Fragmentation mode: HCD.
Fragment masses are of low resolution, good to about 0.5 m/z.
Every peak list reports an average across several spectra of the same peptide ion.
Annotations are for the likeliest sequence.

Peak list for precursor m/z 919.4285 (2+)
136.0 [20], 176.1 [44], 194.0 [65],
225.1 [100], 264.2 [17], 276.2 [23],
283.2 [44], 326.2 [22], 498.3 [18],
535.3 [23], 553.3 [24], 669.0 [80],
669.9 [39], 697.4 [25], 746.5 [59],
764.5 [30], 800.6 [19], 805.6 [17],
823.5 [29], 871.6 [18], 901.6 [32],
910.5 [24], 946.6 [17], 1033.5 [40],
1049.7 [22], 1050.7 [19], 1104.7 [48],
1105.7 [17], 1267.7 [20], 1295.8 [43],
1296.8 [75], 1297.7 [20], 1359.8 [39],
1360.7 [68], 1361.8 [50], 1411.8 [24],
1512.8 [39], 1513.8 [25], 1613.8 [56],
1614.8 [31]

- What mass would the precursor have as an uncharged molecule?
  A neutral mass of 1836.842 Da follows from (m/z − 1.00728) × 2.

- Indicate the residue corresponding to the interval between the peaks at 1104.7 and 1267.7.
  The step is 163.0; tyrosine (Y) has residue mass 163.1 and matches it.

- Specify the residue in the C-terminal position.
  That is arginine (R).

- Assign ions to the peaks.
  {"136.0": "imm. Y", "225.1": "b2", "326.2": "b3", "553.3": "b6-H2O", "697.4": "y13-H2O++", "746.5": "y6", "805.6": "b8", "823.5": "b16-H2O++", "910.5": "precursor-H2O++", "946.6": "y8", "1033.5": "y9", "1104.7": "y10", "1105.7": "y10 isotope", "1267.7": "y11", "1411.8": "y13", "1512.8": "y14", "1513.8": "y14 isotope", "1613.8": "y15", "1614.8": "y15 isotope"}

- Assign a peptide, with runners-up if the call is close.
  1. SHTTGSYASSLPSNLC[+57.0215]R (secure, 99%)

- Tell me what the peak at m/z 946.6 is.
  m/z 946.6 corresponds to y8, i.e. the last 8 residues (SLPSNLCR), charge 1+.

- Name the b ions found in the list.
  b2, b3 and b8.

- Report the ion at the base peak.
  It is b2 at m/z 225.1: the first 2 residues (SH), charge 1+.